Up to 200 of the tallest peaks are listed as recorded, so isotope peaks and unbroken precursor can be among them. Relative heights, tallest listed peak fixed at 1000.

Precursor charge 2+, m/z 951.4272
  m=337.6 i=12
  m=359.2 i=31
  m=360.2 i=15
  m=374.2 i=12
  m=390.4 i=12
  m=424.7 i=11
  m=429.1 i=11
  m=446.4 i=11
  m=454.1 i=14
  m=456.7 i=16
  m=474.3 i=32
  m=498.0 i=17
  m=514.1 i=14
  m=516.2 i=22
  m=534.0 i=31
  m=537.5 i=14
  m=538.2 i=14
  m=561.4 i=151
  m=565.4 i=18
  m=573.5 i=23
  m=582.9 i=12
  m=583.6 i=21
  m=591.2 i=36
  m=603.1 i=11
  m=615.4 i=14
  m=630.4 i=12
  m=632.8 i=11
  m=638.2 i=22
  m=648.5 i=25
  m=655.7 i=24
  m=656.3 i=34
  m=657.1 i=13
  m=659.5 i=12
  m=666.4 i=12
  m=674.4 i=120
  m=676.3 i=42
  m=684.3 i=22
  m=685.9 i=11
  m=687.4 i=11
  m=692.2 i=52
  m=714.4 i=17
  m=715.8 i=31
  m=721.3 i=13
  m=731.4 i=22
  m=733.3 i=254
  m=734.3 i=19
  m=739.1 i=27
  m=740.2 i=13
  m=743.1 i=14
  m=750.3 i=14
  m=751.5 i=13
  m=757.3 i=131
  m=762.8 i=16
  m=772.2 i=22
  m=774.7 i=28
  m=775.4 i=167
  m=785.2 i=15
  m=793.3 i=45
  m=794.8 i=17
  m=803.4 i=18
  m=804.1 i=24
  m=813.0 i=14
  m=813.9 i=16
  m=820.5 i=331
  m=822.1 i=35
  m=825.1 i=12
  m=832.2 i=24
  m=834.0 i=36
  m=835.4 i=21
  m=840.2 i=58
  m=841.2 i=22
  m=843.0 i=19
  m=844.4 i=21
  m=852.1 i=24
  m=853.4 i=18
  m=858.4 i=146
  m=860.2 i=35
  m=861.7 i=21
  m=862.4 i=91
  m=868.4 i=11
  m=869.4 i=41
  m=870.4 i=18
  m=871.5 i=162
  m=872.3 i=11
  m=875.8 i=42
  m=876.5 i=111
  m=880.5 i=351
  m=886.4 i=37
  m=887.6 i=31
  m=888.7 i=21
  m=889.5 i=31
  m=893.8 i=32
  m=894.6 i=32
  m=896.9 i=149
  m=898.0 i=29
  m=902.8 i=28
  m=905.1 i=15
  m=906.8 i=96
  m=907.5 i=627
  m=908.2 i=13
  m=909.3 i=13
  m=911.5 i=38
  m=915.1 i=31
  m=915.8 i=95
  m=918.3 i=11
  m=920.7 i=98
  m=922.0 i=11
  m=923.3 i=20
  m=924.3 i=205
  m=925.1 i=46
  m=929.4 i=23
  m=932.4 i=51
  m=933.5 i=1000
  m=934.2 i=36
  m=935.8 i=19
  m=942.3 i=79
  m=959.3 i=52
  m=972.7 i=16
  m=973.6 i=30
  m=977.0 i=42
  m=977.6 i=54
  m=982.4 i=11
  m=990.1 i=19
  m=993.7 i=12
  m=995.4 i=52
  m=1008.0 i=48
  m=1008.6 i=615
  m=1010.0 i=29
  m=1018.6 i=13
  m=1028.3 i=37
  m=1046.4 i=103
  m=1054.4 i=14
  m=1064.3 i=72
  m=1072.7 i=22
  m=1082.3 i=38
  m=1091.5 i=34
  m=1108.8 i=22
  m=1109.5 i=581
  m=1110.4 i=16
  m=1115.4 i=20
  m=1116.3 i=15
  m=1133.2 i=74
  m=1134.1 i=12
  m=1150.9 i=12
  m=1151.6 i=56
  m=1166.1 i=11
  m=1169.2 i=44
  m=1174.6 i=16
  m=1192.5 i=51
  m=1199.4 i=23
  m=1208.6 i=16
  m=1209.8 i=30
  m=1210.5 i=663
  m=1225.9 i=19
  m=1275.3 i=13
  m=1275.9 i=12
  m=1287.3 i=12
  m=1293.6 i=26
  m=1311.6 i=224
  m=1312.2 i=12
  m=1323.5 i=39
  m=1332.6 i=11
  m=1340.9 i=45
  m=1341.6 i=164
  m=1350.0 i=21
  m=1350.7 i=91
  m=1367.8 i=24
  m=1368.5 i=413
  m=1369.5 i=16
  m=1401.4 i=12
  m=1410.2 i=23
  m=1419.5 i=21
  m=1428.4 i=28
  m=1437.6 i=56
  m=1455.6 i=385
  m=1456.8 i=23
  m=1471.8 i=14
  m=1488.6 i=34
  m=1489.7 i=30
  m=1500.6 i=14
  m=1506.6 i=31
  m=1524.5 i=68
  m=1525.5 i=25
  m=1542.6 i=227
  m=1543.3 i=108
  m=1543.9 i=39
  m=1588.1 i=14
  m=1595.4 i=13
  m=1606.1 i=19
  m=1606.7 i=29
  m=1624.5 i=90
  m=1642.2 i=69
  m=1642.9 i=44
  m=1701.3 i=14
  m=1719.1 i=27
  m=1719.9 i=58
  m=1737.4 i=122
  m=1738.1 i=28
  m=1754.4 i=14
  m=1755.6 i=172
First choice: AAGC[Carbamidomethyl]SSGTTTTSSGDSDVIK (0.99)
Modified residues: carbamidomethylation on C4; Elemental formula: C73H124N22O35S; Theoretical neutral mass: 1900.8320 Da; Precursor mass error: +4.1 ppm; Observed mass: 1900.840 Da; Specificity: one end was not made by the enzyme
Fragment assignments: 1210.5 = y12; 907.5 = y9; 1008.6 = y10; 1109.5 = y11; 1368.5 = y14; 1455.6 = y15; 880.5 = y18 2+; 820.5 = y8; 733.3 = y7; 1542.6 = y16; 1311.6 = y13; 1755.6 = b19; 775.4 = b9-H2O; 1341.6 = b15; 871.5 = y18-H2O 2+; 561.4 = y5; 674.4 = b8-H2O; 915.8 = y19 2+; 1350.7 = y14-H2O; 1624.5 = b18-H2O; 1064.3 = b12-H2O; 1437.6 = y15-H2O; 692.2 = b8; 995.4 = b11; 1192.5 = y12-H2O; 793.3 = b9; 676.3 = y6; 1323.5 = b15-H2O; 1082.3 = b12; 591.2 = b7; 1091.5 = y11-H2O; 474.3 = y4; 359.2 = y3; 534.0 = b6; 889.5 = y9-H2O; 1428.4 = b16; 1293.6 = y13-H2O; 516.2 = b6-H2O; 734.3 = y7 isotope; 1369.5 = y14 isotope; 1110.4 = y11 isotope

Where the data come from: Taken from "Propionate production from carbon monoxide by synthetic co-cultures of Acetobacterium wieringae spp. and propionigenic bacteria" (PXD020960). Species listed for the study: Acetobacterium wieringae and Anaerotignum neopropionicum DSM 3847. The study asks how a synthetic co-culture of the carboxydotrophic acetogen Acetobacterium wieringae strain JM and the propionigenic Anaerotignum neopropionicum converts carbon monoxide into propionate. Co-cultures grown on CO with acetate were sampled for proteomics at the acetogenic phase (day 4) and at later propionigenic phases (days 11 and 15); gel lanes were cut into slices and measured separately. Conditions of this sample: strain: Acetobacterium wieringae strain JM + Anaerotignum neopropionicum DSM 3847; material: cell pellet; treatment: carbon monoxide with 20 mM acetate; medium: basal medium with 1 mM formate, 0.1 g/L yeast extract, 20 mM acetate, CO/N2/CO2 (50:30:20) headspace; time: day 15; extract: SDS lysate, in-gel trypsin digest; fraction: gel slice 2. Digestion enzyme: trypsin. The peptide ions were fragmented by CID; the mass spectrometer was LTQ Orbitrap. Fragment m/z values are accurate only to about 0.5.